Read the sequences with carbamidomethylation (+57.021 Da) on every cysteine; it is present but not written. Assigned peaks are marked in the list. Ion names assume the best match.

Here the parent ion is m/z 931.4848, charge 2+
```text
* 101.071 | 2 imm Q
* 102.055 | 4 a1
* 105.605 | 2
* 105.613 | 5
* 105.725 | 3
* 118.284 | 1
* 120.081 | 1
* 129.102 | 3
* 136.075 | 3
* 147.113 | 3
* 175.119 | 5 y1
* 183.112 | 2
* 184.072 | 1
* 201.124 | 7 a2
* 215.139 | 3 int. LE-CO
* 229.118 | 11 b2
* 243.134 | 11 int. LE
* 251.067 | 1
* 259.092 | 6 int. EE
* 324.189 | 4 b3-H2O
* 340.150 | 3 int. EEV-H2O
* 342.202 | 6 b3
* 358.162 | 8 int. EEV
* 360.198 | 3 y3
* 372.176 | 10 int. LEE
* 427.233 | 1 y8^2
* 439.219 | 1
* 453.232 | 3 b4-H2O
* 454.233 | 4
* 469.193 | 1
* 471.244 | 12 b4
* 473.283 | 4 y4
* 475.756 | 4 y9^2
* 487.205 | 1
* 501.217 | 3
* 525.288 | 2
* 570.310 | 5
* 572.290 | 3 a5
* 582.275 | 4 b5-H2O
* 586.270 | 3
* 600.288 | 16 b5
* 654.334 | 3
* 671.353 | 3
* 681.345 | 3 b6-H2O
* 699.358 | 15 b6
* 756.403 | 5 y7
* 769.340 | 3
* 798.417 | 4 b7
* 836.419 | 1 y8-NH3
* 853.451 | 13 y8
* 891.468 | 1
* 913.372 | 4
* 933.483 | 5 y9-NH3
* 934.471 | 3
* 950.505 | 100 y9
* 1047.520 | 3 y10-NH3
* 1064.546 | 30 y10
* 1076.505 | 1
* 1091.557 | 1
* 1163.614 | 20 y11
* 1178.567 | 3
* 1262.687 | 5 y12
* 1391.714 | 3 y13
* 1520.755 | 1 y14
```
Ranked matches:
* EVLEEVVNPPPGELGQR - 99%
Mods: none | Chemical formula: C81H132N22O28 | Mass error: -1.7 ppm | Intensity explained: 83% | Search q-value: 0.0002 | Protein: Uncharacterized protein (D9Q98_000921, A0A9D4TZ75) | Residues: 61-77 | Precursor neutral mass: 1860.955 Da

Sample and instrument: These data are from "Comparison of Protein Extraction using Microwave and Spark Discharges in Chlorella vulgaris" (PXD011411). This sample is of Chlorella vulgaris origin. Pellets bead-homogenised in TRIS/NaCl/TCEP buffer with CHAPS rinse; acetone precipitation, TCEP reduction, iodoacetamide alkylation, trypsin digestion, C18 stage-tip desalting; nano-LC reversed-phase C18 245 min gradient on Q Exactive, DDA Top10 HCD, label-free. The sample: material: whole cells; treatment: spark discharge; extract: pellet; time: directly processed. Peptides were generated by digestion with trypsin. Peptides were fragmented with HCD and the spectra were recorded on Q Exactive.